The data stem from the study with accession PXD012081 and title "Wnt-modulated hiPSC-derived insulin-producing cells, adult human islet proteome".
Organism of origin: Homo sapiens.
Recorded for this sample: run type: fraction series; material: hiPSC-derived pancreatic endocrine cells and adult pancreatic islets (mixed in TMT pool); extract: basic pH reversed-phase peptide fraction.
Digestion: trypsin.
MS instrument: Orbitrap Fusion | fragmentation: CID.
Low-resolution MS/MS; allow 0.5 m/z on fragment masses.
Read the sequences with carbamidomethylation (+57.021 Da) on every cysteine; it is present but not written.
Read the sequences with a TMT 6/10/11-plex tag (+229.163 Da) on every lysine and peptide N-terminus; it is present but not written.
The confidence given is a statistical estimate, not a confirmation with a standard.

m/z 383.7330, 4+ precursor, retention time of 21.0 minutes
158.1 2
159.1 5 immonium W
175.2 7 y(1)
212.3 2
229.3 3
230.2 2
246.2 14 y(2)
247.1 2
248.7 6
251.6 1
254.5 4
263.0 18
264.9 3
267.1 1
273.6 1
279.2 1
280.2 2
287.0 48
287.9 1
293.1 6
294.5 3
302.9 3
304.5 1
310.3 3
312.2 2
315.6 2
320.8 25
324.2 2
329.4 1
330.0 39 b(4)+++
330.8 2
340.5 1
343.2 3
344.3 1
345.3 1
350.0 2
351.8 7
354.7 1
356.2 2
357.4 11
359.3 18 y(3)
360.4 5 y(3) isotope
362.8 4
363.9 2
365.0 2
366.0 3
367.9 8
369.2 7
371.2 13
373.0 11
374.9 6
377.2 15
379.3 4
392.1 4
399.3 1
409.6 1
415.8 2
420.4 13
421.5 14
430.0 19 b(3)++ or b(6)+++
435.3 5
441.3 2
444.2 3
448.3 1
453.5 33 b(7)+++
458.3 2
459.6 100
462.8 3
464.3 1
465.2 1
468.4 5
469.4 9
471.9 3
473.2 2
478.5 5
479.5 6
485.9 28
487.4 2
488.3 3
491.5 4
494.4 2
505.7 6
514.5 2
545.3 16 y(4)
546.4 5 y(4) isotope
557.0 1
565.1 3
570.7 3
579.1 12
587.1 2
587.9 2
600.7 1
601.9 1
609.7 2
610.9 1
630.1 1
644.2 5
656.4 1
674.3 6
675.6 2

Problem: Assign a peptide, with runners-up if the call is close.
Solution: KRDEWLAR - 0.95

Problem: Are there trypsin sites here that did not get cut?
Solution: 2: after K1 and R2.

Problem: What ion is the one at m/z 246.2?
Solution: m/z 246.2 is identified as y(2), representing the last 2 residues (AR), charge 1+.